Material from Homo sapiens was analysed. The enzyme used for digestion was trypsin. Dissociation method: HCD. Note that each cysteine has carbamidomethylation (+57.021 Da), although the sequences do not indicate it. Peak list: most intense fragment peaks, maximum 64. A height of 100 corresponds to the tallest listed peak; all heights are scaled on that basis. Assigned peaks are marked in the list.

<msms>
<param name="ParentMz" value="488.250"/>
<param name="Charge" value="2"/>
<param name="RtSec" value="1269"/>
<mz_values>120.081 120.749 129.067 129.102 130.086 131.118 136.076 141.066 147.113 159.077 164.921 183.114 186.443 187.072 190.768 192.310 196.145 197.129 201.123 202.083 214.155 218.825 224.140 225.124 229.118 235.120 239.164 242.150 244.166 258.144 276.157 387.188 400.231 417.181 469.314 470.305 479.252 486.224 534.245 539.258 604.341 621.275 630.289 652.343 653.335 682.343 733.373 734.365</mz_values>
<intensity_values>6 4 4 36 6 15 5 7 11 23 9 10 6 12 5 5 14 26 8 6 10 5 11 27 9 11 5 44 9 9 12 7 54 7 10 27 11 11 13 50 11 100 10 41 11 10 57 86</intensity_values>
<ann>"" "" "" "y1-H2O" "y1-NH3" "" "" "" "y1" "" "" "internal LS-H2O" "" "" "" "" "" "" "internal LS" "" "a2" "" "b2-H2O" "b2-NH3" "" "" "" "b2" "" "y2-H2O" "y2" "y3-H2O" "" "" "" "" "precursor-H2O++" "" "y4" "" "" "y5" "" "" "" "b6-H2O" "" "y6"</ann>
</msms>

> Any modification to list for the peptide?
No, none to report.

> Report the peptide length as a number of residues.
It contains 8 residues.

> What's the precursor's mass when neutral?
974.485 Da, found by subtracting 1.00728 from the m/z and multiplying the difference by 2.

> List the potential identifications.
QLLSEEEK, probability 90%

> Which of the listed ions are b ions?
b2.

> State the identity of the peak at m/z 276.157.
For m/z 276.157, the assignment is y2: the last 2 residues (EK), charge 1+.